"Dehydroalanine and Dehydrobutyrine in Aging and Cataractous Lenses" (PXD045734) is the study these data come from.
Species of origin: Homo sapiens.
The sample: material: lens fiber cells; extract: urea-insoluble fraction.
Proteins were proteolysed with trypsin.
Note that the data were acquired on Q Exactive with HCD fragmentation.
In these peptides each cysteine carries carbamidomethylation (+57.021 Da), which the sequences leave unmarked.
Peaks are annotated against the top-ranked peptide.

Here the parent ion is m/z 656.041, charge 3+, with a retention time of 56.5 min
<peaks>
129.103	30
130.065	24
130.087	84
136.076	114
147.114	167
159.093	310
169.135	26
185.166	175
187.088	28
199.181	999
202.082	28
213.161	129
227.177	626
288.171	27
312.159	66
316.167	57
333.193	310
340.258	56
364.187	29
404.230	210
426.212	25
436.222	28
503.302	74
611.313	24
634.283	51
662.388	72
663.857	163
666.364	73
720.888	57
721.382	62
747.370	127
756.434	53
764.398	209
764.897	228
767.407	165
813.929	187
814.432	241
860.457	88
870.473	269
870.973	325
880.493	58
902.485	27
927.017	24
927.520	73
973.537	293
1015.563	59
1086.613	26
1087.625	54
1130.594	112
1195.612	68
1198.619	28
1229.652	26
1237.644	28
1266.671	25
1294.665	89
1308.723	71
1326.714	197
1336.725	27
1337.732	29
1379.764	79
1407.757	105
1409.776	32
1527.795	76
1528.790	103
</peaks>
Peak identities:
147.114: y1
333.193: y2
404.230: y3
503.302: y4
666.364: y5
767.407: y6
880.493: y7
1130.594: y9
1229.652: y10
1326.714: y11
663.857: y11++
720.888: y12++
1527.795: y13
764.398: y13++
813.929: y14++
870.473: y15++
927.017: y16++
227.177: b2
340.258: b3
973.537: b9
1086.613: b10
129.103: y1-H2O
130.087: y1-NH3
316.167: y2-NH3
199.181: a2
185.166: internal IV-CO
202.082: internal SN
213.161: internal IV
364.187: internal D(+21.98)IL
136.076: immonium Y
159.093: immonium W
764.897: y13++ M+1
814.432: y14++ M+1
870.973: y15++ M+1
1528.790: y13 M+1
Proposed sequence: LLIVSNPVDILTYVAWK with a sodium ion in place of a proton (+21.982 Da) (unlocalised) (80%); alternatively LIIVSNPVDILTYVAWK and a sodium ion in place of a proton (+21.982 Da), position not fixed by the fragments (10%)